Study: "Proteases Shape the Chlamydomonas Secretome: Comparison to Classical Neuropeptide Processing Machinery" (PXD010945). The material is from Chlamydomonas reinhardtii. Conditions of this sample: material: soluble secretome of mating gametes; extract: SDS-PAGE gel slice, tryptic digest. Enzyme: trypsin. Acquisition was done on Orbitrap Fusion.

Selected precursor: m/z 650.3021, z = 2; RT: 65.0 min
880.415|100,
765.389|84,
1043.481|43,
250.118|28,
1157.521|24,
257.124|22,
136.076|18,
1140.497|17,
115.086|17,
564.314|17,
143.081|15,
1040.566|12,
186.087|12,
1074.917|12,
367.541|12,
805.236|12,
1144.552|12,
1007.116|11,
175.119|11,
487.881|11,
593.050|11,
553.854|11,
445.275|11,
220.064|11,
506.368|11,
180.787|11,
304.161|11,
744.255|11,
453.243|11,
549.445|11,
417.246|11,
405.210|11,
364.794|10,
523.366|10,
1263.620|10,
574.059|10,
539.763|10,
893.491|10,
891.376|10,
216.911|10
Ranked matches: {"AANYDSNFLER": "near certain, 99%"}
Precursor mass error: +0.4 ppm | Explained intensity: 57% | Cleavages seen: 8 of 10 | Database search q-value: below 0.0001 | Protein match: AAA+ ATPase domain-containing protein (CHLRE_13g603225v5, A0A2K3D1A4) | Residues: 57-67 | Organism: Chlamydomonas reinhardtii | Observed mass: 1298.590 Da | Order not fixed by the main ion series: S6-N7
Labelled peaks: y1 = 175.119 | y2 = 304.161 | y3 = 417.246 | y4 = 564.314 | y6 = 765.389 | y7 = 880.415 | y8 = 1043.481 | y9 = 1157.521 | b2 = 143.081 | b3 = 257.124 | y9-NH3 = 1140.497 | a2 = 115.086 | AN internal = 186.087 | Y immonium = 136.076